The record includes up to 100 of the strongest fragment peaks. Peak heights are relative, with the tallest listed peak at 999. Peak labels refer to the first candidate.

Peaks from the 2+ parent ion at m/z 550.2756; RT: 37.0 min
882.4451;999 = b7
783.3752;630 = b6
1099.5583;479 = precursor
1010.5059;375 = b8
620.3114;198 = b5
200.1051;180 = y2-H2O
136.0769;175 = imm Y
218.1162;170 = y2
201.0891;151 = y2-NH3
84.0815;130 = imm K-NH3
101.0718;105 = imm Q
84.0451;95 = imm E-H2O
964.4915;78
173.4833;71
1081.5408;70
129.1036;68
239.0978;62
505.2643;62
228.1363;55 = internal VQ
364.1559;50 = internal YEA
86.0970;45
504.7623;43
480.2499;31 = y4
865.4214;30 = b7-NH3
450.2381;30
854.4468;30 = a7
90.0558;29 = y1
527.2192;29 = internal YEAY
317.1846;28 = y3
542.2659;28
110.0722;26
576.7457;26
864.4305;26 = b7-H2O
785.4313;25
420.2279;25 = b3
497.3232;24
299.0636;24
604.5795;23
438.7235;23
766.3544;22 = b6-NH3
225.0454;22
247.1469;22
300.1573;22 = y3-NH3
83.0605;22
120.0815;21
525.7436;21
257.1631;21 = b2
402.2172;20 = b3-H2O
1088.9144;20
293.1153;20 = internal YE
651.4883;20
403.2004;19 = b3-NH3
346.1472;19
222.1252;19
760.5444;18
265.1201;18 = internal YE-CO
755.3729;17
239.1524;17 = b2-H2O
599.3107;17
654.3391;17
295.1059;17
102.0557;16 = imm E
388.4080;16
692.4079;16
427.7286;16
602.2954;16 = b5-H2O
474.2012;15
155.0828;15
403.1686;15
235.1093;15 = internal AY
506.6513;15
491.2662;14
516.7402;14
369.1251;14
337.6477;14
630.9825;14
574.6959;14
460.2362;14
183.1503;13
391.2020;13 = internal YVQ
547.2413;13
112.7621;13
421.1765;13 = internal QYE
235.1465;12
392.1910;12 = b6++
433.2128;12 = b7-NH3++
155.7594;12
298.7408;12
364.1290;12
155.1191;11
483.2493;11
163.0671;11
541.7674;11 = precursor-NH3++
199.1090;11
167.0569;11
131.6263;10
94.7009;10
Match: KQYEAYVQA, probability 99%
Modified residues: none; Formula: C50H74N12O16; Calculated mass: 1098.5346 Da; Mass error: +1.9 ppm; Bond coverage: 6 of 8; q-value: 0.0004; Protein match: Pre-mRNA-splicing regulator WTAP (WTAP, Q15007); Residues: 31-39; Order taken from the database: K1-Q2, E4-A5

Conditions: Sample: Homo sapiens. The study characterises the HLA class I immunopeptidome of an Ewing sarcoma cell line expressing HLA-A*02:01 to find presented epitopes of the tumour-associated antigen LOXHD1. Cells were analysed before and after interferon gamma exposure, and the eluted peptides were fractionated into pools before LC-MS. Proteolytic digestion was not part of the sample preparation. The spectra were recorded on Orbitrap Fusion.